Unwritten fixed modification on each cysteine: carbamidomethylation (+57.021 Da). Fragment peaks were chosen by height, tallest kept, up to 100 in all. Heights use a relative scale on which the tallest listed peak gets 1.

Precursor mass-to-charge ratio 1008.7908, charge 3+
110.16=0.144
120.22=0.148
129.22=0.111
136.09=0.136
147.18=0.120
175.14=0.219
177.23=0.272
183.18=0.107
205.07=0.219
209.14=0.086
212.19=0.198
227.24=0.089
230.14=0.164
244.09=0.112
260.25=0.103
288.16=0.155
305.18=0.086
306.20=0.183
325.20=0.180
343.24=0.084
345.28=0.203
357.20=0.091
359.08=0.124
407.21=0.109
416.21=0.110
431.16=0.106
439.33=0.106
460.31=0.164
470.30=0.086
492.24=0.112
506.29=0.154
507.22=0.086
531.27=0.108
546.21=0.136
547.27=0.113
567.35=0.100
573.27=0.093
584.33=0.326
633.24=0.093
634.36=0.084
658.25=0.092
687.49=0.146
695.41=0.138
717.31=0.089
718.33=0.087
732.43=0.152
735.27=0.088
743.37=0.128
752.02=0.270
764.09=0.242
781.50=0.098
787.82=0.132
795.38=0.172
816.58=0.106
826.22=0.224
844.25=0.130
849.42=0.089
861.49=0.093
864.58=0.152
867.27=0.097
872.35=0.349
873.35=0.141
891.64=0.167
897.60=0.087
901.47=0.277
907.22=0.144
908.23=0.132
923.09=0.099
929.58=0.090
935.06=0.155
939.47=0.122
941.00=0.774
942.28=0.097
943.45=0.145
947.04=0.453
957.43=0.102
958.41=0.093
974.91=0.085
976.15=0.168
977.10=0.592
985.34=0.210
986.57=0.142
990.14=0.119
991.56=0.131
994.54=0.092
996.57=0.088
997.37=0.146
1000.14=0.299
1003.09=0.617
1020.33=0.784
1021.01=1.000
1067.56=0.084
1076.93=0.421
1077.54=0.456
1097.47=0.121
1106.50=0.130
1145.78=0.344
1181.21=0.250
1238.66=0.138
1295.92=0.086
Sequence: GFTQDDAHIFCTEEQIRDEVNACIR, very high
Mass error: +0.1 ppm; Share of listed intensity explained: 39%; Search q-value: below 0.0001; Neutral mass: 3023.351 Da; Order taken from the database: G1-F2, Q4-D5, F10-T12, Q15-D18, A22-C23
Peak labels: {"imm(H)": 110.16, "imm(F)": 120.22, "y1": 175.14, "b2": 205.07, "y4++": 260.25, "y2": 288.16, "b3": 306.20, "b4-H2O": 416.21, "y3-NH3 or y7++": 431.16, "y5": 633.24, "y11++": 687.49, "b7-H2O": 717.31, "y6": 732.43, "b7": 735.27, "y12++": 752.02, "y13++": 816.58, "y7": 861.49, "b8": 872.35, "b8 iso1": 873.35, "y23+++": 941.00, "y15++ or b16++": 947.04, "a9": 957.43, "b9": 985.34, "parent-H2O+++": 1003.09, "y16++": 1020.33, "y17++": 1076.93, "y18++": 1145.78, "y19++": 1181.21, "y20++": 1238.66}

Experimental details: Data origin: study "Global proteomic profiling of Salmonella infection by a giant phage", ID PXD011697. This one is from Salmonella phage SPN3US. The sample: material: cells; medium: M9CA medium with glucose. Proteins were digested with trypsin. The experiment used Orbitrap Fusion Lumos as its mass spectrometer. MS2 resolution: low (0.5 m/z tolerance).